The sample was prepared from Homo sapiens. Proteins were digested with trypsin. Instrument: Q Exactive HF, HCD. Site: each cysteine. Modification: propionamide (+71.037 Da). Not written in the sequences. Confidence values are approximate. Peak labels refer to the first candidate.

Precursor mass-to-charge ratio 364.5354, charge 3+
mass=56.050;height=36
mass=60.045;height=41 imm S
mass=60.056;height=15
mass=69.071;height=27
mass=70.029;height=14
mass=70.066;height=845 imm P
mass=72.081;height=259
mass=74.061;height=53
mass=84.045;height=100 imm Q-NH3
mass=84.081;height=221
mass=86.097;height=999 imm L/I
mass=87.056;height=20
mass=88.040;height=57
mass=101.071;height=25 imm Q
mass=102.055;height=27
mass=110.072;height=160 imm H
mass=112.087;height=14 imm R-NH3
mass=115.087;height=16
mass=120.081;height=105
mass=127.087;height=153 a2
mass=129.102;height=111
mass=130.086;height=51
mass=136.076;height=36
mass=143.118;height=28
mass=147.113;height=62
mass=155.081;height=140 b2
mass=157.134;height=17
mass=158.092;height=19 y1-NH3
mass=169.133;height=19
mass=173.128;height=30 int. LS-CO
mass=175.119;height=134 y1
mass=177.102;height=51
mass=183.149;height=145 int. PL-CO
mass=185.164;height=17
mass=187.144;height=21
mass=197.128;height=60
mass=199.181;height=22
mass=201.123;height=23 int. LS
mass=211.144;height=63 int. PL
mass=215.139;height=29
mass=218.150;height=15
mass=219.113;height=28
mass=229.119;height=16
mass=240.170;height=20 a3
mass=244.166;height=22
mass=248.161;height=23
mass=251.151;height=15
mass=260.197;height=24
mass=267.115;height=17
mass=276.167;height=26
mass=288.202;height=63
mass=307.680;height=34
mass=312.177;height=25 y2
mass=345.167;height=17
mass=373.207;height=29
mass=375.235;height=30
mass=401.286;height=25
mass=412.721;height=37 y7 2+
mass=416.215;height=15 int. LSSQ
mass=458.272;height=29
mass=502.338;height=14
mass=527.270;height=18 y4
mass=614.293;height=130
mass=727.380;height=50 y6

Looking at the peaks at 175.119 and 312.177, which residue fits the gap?
Between the peaks lies a gap of 137.058, matching histidine (H), for which the residue mass is 137.059.

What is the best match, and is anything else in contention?
- GPLPLSSQHR 0.99

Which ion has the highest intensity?
For m/z 86.097, the assignment is imm L/I: the immonium ion of leucine or isoleucine.